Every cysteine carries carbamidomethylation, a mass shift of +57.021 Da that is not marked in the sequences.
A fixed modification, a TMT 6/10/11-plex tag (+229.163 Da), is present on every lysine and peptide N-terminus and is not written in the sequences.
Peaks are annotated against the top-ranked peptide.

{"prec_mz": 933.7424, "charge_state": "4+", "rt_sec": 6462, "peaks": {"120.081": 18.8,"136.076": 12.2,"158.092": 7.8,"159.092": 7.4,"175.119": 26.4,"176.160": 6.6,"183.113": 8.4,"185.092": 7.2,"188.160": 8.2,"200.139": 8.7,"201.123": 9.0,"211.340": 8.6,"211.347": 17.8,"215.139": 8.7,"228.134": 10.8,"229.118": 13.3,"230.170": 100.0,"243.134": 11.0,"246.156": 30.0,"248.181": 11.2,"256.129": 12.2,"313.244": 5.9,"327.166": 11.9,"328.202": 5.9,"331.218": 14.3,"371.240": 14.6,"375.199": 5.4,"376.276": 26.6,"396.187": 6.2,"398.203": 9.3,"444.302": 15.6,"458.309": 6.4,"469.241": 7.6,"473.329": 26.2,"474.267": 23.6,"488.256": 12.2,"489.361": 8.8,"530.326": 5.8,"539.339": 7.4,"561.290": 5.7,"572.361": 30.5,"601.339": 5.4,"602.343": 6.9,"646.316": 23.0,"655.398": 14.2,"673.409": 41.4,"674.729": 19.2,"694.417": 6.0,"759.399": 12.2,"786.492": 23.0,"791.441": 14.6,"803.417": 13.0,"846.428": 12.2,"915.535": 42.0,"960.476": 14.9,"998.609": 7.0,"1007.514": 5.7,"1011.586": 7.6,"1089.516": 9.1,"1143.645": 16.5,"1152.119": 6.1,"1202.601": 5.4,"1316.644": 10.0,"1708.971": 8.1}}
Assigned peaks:
- 175.119: y1+
- 246.156: y2+
- 375.199: y3+
- 474.267: y4+
- 646.316: y6+
- 759.399: y7+
- 846.428: y8+
- 960.476: y9+
- 1089.516: y10+
- 1202.601: y11+
- 1316.644: y12+
- 331.218: b1+
- 444.302: b2+
- 572.361: b3+
- 673.409: b4+
- 786.492: b5+
- 915.535: b6+
- 1143.645: b8+
- 1152.119: b16++
- 158.092: y1-NH3+
- 655.398: b4-H2O+
- 1011.586: b7-NH3+
- 183.113: internal-SL-H2O
- 200.139: internal-NI-CO
- 201.123: internal-SL
- 215.139: internal-TL
- 228.134: internal-NI
- 229.118: internal-ID
- 243.134: internal-LE
- 230.170: cleaved tag
Possible sequences:
- TLQTLEIDLDSMKNQNINLENSLGDVEAR (99%)
Modifications: only the fixed ones
Elemental formula: C152[13C]8H269N41[15N]2O56S
Theoretical neutral mass: 3730.9453 Da
Intensity explained: 61%
Bond coverage: 19 of 28
Taxon: Mus musculus
Residues whose order the peaks leave open: I7-D8, L9-N16, G24-D25

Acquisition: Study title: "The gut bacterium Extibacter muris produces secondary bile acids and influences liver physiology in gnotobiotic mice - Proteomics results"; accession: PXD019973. Sample organism: Mus musculus. Mice were colonized from birth with the minimal microbiota Oligo-MM with or without Extibacter muris and fed a low-fat or high-fat diet for eight weeks. Liver proteomes were measured by TMT-labelled untargeted proteomics to assess the effect of E. muris colonization. Experimental condition: material: liver. Digestion of the proteins employed trypsin. Source instrument: Q Exactive HF.